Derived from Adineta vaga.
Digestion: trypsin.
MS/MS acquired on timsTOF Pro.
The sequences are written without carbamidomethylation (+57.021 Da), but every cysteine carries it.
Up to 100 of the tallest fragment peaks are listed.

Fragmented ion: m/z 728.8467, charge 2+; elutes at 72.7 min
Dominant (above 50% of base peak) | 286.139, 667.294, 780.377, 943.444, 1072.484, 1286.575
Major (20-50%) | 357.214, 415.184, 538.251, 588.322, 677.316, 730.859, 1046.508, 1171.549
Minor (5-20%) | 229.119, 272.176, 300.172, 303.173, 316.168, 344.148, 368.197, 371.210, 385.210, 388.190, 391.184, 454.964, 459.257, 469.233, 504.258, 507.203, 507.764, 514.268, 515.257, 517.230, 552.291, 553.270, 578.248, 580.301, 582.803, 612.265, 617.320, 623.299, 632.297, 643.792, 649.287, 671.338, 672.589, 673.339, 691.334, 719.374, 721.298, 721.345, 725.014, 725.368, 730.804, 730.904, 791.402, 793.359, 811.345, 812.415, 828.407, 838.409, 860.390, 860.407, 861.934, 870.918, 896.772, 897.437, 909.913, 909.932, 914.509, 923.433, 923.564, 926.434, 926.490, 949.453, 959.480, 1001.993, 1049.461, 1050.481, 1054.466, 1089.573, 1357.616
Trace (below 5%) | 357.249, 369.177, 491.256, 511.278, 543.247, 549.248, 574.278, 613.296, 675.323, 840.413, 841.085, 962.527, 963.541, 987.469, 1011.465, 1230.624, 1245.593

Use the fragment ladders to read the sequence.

Precursor: m/z 728.8467; charge: 2+; neutral mass: 1455.679 Da.

The y series goes from the C-terminus, and its starting value is water plus a proton (19.018):
y? 391.184: +372.166 = tentatively W + W
y? 538.251: +147.067 = F
y? 667.294: +129.043 = E
y? 780.377: +113.083 = L/I
y? 943.444: +163.067 = Y
y? 1072.484: +129.040 = E
y? 1171.549: +99.065 = V
y? 1286.575: +115.026 = D
y? 1357.616: +71.041 = A
How far from the last y ion to MH+? 99.07 = V

b series read N-terminus first; origin at a proton (1.007):
b? 286.139: +285.132 = possibly E + R, or V + W (order not shown)
b? 385.210: +99.071 = V
b? 677.316: +292.106 = possibly E + Y (order not shown)

So far the sequence reads VADVEYLEF[372.166 Da], with masses in place of the unread parts. L stands for leucine or isoleucine, which have the same mass.

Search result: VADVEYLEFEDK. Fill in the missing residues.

EDK accounts for the 372.166 gap (calc. 372.164).
Its calculated mass is 1455.677 Da, and the precursor gives 1455.679.

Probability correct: 99%
Assignments: 229.119 VE internal | 286.139 b3+ | 344.148 DVE internal | 357.214 a4+ | 385.210 b4+ | 391.184 y3+ | 415.184 ADVE internal | 538.251 y4+ | 553.270 YLEF internal | 643.792 y10++ | 649.287 y5-H2O+ | 667.294 y5+ | 677.316 b6+ | 780.377 y6+ | 943.444 y7+ | 1054.466 y8-H2O+ | 1072.484 y8+ | 1171.549 y9+ | 1286.575 y10+ | 1357.616 y11+